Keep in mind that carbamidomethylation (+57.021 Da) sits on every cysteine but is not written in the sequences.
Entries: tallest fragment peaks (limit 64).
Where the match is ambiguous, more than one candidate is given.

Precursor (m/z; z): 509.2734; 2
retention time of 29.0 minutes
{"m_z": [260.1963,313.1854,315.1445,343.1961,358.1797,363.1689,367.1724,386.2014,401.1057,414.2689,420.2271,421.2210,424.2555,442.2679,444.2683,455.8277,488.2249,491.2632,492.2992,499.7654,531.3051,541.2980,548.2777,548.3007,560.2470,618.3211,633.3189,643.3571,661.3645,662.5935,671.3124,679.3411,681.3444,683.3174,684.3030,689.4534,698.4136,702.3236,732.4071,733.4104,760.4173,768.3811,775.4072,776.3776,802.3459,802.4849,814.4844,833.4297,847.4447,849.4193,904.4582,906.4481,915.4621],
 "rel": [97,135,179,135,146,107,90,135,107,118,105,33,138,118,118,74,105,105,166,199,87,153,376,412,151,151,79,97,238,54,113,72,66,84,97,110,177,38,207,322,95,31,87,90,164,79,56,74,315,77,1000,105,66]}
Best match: LGDAIGAWSK
Estimated confidence: high, 99%
PTMs: none
Theoretical neutral mass: 1016.5291 Da
Precursor mass error: +3.1 ppm
Share of listed intensity explained: 34%
Backbone bonds with an ion: 7 of 9
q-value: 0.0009
From protein: Purine nucleoside permease (BruAb1_1536, Q57BX0)
Position in protein: 236-245
Residues the ladder does not order: W8-K10
Identified fragments:
y9: 904.46
y5: 548.28
y8: 847.44
y6: 661.36
y7: 732.41
int. GAW: 315.14
y3: 420.23
y4: 491.26
y6-H2O: 643.36

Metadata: The biological material was derived from Brucella abortus. Experimental condition: material: cell lysate; extract: Strep-tag affinity pull-down of MpcA (MagStrep XT beads). The peptides come from proteins digested with trypsin. Acquisition was done on timsTOF Pro.